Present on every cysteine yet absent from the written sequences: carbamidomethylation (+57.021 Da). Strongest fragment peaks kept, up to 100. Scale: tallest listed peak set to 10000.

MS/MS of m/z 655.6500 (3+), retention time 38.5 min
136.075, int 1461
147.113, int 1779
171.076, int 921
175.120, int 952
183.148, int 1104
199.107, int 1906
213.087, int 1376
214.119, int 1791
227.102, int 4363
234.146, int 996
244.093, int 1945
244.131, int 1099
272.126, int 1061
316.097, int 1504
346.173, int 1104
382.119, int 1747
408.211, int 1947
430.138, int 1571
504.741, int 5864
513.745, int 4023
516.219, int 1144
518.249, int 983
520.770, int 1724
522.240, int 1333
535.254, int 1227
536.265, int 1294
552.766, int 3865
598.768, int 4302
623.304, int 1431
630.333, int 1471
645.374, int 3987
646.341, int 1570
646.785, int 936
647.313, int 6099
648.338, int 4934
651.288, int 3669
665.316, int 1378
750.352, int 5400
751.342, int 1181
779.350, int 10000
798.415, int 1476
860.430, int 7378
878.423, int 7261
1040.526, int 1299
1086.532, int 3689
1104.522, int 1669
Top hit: VNPHSLPDPEVNEQSSSK selected as M+1 (0.90)
Chemical formula: C82H130N24O32
Bonds covered: 11 of 17
Fragment ions:
147.11: y1
199.11: PE-CO internal
213.09: PD internal
214.12: b2
227.10: PE internal
234.15: y2
244.09: NE internal
408.21: y4
518.25: y5-H2O
535.25: b5
536.27: y5
552.77: y10^2
630.33: b6-H2O
647.31: PHSLPD internal
648.34: b6
665.32: y6
750.35: y14-NH3^2
779.35: y7
860.43: b8
878.42: y8
1086.53: b10
1104.52: y10

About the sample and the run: Species of origin: Homo sapiens. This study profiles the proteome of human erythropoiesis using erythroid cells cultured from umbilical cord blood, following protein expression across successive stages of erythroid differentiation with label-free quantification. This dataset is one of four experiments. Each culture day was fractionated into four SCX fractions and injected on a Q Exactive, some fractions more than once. Conditions of this sample: material: erythroid cells differentiated from umbilical cord blood; fraction: SCX fraction 4; method: label-free, Q Exactive. Digestion enzyme: trypsin. MS2 fragmentation method: HCD.